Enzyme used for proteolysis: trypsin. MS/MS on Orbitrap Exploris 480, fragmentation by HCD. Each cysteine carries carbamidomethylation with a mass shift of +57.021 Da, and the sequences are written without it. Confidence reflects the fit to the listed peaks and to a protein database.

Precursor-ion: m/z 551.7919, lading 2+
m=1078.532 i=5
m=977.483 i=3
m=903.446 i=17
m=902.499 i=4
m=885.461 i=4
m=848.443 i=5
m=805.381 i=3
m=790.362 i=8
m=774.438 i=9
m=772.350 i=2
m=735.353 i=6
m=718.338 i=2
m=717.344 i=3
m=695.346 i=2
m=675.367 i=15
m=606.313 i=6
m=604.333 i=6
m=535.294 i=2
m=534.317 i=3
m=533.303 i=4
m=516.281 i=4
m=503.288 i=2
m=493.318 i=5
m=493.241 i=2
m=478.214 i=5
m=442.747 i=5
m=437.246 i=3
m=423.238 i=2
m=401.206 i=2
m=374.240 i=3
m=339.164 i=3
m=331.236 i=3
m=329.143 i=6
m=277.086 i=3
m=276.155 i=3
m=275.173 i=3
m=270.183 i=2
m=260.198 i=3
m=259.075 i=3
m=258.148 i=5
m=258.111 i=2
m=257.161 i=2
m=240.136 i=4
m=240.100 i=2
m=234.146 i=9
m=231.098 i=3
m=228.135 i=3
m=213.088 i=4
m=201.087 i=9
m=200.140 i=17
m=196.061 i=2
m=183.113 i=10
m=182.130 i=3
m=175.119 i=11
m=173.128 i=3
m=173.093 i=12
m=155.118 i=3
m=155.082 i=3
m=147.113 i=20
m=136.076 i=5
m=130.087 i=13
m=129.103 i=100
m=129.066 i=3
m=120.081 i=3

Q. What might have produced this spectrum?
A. {"AEQVATEVQK": "very high, 99%"}

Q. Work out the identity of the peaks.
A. y1-H2O+ = 129.10; y1+ = 147.11; y6+ = 675.37; y1-NH3+ = 130.09; a2+ = 173.09; b2+ = 201.09; y7+ = 774.44; y5+ = 604.33; b3+ = 329.14; y2-NH3+ = 258.15; y8-H2O++ = 442.75; y8-NH3+ = 885.46; y9++ = 516.28; y8+ = 902.50; y3+ = 374.24; y2+ = 275.17; internal-VATE = 401.21; y4+ = 503.29; y2-H2O+ = 257.16

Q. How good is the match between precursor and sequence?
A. Theoretical m/z = 551.7906, thus error = +2.4 ppm.

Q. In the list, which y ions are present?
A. y1, y2, y3, y4, y5, y6, y7, y8 and y9.

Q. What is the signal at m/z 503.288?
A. Ion y4+ is the peak at m/z 503.288: the last 4 residues (EVQK), charge 1+.

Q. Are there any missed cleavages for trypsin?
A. Zero.